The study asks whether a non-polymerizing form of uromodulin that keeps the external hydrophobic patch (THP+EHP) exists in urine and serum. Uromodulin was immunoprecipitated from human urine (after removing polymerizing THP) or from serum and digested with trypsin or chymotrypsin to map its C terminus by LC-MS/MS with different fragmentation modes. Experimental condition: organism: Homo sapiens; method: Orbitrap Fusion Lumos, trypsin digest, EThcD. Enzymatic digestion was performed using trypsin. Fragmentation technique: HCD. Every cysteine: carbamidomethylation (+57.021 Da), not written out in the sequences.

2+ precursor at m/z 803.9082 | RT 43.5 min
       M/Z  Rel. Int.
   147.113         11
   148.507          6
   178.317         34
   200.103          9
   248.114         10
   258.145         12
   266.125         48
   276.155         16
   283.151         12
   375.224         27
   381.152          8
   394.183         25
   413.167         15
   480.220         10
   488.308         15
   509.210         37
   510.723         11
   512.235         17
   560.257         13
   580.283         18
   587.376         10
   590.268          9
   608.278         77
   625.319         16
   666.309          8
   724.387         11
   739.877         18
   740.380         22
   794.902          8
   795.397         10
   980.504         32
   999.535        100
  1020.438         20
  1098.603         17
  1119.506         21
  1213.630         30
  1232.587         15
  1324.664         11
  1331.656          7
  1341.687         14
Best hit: AGHQDVPAEDVIVEK - 99%
Molecular formula: C69H111N19O25
Mass error: +1.2 ppm
Matched intensity: 86%
Measured neutral mass: 1605.802 Da
Order not fixed by the main ion series: A1-G2, P7-D10
Identified fragments:
999.535,y9
608.278,b6
266.125,b3
509.210,b5
1213.630,y11
375.224,y3
394.183,b4
740.380,y13(2+) M+1
1119.506,b11
1020.438,b10
739.877,y13(2+)
580.283,a6
512.235,internal PAEDV
1098.603,y10
625.319,internal PAEDVI
276.155,y2
488.308,y4
1232.587,b12
413.167,internal PAED
1341.687,y12
560.257,b11(2+)
258.145,y2-18
510.723,b10(2+)
1324.664,y12-17
147.113,y1
795.397,prec-17(2+)
587.376,y5
248.114,b3-18
480.220,internal HQDV
590.268,b6-18
794.902,prec-18(2+)
381.152,internal HQD
1331.656,b13